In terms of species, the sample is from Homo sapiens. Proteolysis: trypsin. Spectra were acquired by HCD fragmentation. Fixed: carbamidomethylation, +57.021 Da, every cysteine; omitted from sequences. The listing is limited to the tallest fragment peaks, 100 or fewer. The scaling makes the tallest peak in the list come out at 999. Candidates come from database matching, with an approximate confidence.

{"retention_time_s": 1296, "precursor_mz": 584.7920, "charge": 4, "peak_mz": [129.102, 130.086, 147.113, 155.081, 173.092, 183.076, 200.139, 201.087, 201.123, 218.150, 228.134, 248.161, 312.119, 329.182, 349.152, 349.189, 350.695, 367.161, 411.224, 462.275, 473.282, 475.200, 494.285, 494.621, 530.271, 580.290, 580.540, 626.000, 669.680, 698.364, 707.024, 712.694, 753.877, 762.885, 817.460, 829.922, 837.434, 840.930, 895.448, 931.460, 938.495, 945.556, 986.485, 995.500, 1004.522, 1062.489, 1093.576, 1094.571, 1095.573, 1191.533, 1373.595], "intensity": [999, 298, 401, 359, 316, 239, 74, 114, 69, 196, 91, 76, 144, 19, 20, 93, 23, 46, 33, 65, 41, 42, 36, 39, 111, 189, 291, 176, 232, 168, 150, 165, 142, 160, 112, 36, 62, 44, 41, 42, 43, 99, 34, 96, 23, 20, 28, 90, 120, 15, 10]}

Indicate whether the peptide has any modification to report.
Nope.

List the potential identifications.
EAEMEEHREHIKVQQLMAK (firm)

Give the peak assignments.
147.113 y1; 218.150 y2; 349.189 y3; 462.275 y4; 817.460 y7; 945.556 y8; 473.282 y8++; 494.285 y12+++; 938.495 y15++; 626.000 y15+++; 669.680 y16+++; 712.694 y17+++; 201.087 b2; 129.102 y1-H2O; 130.086 y1-NH3; 200.139 y2-H2O; 201.123 y2-NH3; 995.500 y16-NH3++; 183.076 b2-H2O; 312.119 b3-H2O; 1373.595 b11-H2O; 173.092 a2; 580.290 precursor-H2O++++; 580.540 precursor-NH3++++; 228.134 int(VQ); 494.621 y12+++ 13C

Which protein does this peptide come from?
Eukaryotic translation initiation factor 4 gamma 1 (EIF4G1, Q04637), residues 1008 to 1026.

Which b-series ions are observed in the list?
b2.